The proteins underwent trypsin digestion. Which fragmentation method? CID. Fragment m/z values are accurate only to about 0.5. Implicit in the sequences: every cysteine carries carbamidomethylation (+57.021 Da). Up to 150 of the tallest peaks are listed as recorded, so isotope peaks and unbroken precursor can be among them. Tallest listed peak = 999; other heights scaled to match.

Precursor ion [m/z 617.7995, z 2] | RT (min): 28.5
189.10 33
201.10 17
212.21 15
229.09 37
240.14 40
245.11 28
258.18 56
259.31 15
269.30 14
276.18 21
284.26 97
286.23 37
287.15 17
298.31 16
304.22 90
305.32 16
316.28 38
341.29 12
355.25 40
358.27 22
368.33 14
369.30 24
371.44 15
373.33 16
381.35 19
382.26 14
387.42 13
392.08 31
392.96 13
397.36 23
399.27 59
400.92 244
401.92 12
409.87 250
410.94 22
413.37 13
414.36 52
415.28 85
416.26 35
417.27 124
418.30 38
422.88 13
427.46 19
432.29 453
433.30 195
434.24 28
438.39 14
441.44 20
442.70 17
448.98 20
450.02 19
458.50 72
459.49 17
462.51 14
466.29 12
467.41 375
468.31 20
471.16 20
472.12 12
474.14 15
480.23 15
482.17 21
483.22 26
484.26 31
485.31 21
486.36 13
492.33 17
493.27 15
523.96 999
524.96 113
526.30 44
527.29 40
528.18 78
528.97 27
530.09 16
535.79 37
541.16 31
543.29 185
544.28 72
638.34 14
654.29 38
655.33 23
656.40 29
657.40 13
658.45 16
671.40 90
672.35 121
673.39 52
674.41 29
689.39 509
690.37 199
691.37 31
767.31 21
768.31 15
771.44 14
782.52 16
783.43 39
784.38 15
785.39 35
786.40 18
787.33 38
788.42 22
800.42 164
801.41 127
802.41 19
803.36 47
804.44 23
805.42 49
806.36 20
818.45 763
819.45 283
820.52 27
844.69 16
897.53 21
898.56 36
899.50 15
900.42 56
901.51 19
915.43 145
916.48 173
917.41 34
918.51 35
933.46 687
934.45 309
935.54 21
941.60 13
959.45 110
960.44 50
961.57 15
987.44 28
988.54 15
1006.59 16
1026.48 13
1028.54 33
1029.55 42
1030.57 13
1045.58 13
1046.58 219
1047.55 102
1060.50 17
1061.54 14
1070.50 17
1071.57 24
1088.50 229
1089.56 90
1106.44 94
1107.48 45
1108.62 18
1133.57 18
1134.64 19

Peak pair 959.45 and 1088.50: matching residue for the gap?
The distance between the peaks is 129.05, which fits the residue mass of glutamate (E), 129.04.

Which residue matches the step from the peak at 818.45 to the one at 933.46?
Gap 115.01: aspartate (D), residue mass 115.03.

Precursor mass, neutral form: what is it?
With 1.00728 as the proton mass, (m/z − 1.00728) × 2 = 1233.584 Da.

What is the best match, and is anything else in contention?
{"TSLDEQEREK": 0.99}

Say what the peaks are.
y2 = 276.18 | y3 = 432.29 | y5 = 689.39 | y6 = 818.45 | y6²⁺ = 409.87 | y7 = 933.46 | y7²⁺ = 467.41 | y8 = 1046.58 | y8²⁺ = 523.96 | b2 = 189.10 | b4 = 417.27 | b7 = 803.36 | b8 = 959.45 | b9 = 1088.50 | y2-H2O = 258.18 | y3-H2O = 414.36 | y3-NH3 = 415.28 | y4-H2O = 543.29 | y5-H2O = 671.40 | y5-NH3 = 672.35 | y6-H2O = 800.42 | y6-H2O²⁺ = 400.92 | y7-H2O = 915.43 | y7-NH3 = 916.48 | y8-H2O = 1028.54 | y8-NH3 = 1029.55 | b3-H2O = 284.26 | b4-H2O = 399.27 | b5-H2O = 528.18 | b6-H2O = 656.40 | b7-H2O = 785.39 | b9-NH3 = 1071.57 | b4 M+1 = 418.30 | y5-NH3 M+1 = 673.39 | y5 M+1 = 690.37 | b7 M+1 = 804.44 | y6 M+1 = 819.45 | y7-NH3 M+1 = 917.41 | y7 M+1 = 934.45 | b8 M+1 = 960.44 | y8-NH3 M+1 = 1030.57 | y8 M+1 = 1047.55 | b9 M+1 = 1089.56